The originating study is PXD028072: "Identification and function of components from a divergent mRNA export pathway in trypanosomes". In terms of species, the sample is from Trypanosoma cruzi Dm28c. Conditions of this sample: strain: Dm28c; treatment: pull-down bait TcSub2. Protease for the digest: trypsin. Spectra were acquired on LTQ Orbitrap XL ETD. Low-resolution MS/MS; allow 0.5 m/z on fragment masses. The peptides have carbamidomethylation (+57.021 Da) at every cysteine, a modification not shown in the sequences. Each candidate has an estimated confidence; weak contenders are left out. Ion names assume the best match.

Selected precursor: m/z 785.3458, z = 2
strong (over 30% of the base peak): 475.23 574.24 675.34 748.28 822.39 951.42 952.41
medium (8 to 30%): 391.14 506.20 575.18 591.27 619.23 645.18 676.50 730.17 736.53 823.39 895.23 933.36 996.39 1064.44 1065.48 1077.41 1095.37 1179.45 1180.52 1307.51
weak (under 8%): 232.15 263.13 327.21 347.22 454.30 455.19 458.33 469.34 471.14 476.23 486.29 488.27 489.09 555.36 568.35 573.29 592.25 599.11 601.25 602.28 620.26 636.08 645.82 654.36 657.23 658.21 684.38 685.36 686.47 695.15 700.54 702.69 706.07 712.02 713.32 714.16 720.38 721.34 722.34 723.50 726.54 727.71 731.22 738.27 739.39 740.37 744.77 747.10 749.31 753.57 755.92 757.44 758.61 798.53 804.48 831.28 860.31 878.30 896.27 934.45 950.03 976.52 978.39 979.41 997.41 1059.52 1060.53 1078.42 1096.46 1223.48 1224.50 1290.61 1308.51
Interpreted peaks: y8 at 951.42, y7 at 822.39, y6 at 675.34, y4 at 475.23, y8 iso1 at 952.41, b6 at 748.28, y5 at 574.24, y7 iso1 at 823.39, b4 at 506.20, y9 at 1064.44, b5 at 619.23, b9-H2O at 1077.41, b7 at 895.23, y6 iso1 at 676.50, b6-H2O at 730.17, y11 at 1307.51, y10 at 1179.45, b9 at 1095.37, y9 iso1 at 1065.48, b3 at 391.14, a5 at 591.27, b8 at 996.39, y5 iso1 at 575.18, y8-H2O at 933.36, y10 iso1 at 1180.52, y11 iso1 at 1308.51, y3 at 347.22, b5 iso1 at 620.26, b6 iso1 at 749.31, b5-H2O at 601.25, b7 iso1 at 896.27, b8-H2O at 978.39, b8 iso1 at 997.41, b10 at 1223.48, b2 at 263.13, b7-NH3 at 878.30, y2 at 232.15, y6-H2O at 657.23, y11-NH3 at 1290.61, b9 iso1 at 1096.46, b10 iso1 at 1224.50
Best candidate: DM[+15.9949]QDIEFTVQDGR
Reliability: 0.99
PTMs: oxidation on M2
Formula: C64H100N18O26S
Mass error: -0.4 ppm
Explained intensity: 74%
Bond coverage: 10 of 12
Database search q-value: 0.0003
Organism: Trypanosoma cruzi
Observed mass: 1568.677 Da
Order not fixed by the main ion series: D1-M2, G12-R13